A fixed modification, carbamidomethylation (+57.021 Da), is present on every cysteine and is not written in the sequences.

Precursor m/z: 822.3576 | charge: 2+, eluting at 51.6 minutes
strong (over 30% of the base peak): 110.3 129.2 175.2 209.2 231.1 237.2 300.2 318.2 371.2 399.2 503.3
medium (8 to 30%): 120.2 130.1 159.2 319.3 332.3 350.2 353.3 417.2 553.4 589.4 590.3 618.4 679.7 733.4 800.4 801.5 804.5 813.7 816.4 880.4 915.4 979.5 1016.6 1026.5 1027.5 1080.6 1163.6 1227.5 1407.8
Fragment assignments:
503.3,y5
618.4,y6
733.4,y7
880.4,y8
979.5,y9
1080.6,y10
1227.5,y11
231.1,b2
318.2,b3
417.2,b4
1026.5,b9
129.2,y1-H2O
300.2,b3-H2O
399.2,b4-H2O
813.7,parent-H2O^2+
120.2,immonium F
Call: DDSVFTVM[+15.9949]DDPSTAK
Chance of being right: 99%
Chemical formula: C68H106N16O29S
Matched intensity: 49%
Bond coverage: 9 of 14
Measured neutral mass: 1642.701 Da
Cleavage: one end was not made by the enzyme

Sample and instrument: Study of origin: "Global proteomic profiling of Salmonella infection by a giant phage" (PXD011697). Sample details: organism: Salmonella enterica serovar Typhimurium; material: cells; medium: M9CA medium with glucose. Enzyme: trypsin. Spectrometer: Orbitrap Fusion Lumos. Fragment m/z values are accurate only to about 0.5.